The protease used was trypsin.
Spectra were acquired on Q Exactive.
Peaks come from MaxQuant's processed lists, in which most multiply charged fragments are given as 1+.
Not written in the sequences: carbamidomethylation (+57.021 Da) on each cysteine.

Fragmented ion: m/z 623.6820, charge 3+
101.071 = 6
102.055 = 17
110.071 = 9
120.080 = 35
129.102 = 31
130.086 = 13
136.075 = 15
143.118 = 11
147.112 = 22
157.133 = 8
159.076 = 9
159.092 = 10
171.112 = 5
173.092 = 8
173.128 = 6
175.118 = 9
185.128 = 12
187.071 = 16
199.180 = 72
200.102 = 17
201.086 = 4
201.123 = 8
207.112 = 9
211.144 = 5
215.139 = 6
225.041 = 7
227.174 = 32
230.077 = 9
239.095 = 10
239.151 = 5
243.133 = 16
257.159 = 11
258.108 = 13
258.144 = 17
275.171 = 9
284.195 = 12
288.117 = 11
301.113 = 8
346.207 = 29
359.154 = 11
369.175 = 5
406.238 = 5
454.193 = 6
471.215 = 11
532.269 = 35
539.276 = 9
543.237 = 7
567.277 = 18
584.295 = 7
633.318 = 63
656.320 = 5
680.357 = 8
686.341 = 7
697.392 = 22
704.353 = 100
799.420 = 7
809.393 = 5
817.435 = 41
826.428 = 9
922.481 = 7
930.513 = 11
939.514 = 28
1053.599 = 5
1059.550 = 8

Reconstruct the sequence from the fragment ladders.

Taking the precursor at m/z 623.6820 with its charge of 3+, we get a neutral mass of 1868.024 Da.

y fragments, read from the C-terminus, starting with one water and one proton (19.018):
y1 147.112: +128.094 = K
y2 275.171: +128.059 = Q
y3 346.207: +71.036 = A
y? 532.269: +186.062 = a gap, perhaps W, or A + D, or E + G
y? 633.318: +101.049 = T
y? 704.353: +71.035 = A
y? 817.435: +113.082 = L/I
y? 930.513: +113.078 = L/I
y? 1059.550: +129.037 = E
Step from the final y ion to the whole peptide (MH+): 809.48 = an unread stretch

b fragments, read from the N-terminus, starting with one proton (1.007):
b2 227.174: +226.167 = a mass that would fit L/I + L/I
b3 284.195: +57.021 = G
b? 697.392: +413.197 = an unread stretch
b? 939.514: +242.122 = a gap, perhaps E + L/I, or K + N

The complement of y 1059.550 lies 113.10 from b 697.392: L/I

That gives [gap 226.167]G[gap 413.197]LELLAT[gap 186.062]AQK; these steps do not settle the rest. I and L are not distinguished.

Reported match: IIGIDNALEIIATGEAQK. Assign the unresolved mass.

226.167 = II (calculated 226.168)
413.197 = IDNA (calculated 413.191)
186.062 = GE (calculated 186.064)
Total: 1868.025 Da calculated, 1868.024 Da from the precursor.

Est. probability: 0.99
Peak annotations: 101.071: imm Q, 102.055: imm E, 129.102: y1-H2O, 130.086: y1-NH3, 143.118: int(IG-CO), 147.112: y1, 157.133: int(AL-CO), 159.076: int(TG), 171.112: int(IG), 173.092: int(AT), 185.128: int(AL), 187.071: int(GE), 199.180: a2, 200.102: int(AQ), 201.086: int(EA), 215.139: int(LE-CO), 227.174: b2, 230.077: int(DN), 243.133: int(LE), 257.159: y2-H2O, 258.108: int(GEA), 258.144: y2-NH3, 275.171: y2, 284.195: b3, 288.117: int(TGE), 301.113: int(DNA), 346.207: y3, 359.154: int(ATGE), 532.269: y5, 633.318: y6, 680.357: b7-NH3, 686.341: y7-H2O, 697.392: b7, 704.353: y7, 799.420: y8-H2O, 817.435: y8, 922.481: b9-NH3, 930.513: y9, 939.514: b9, 1059.550: y10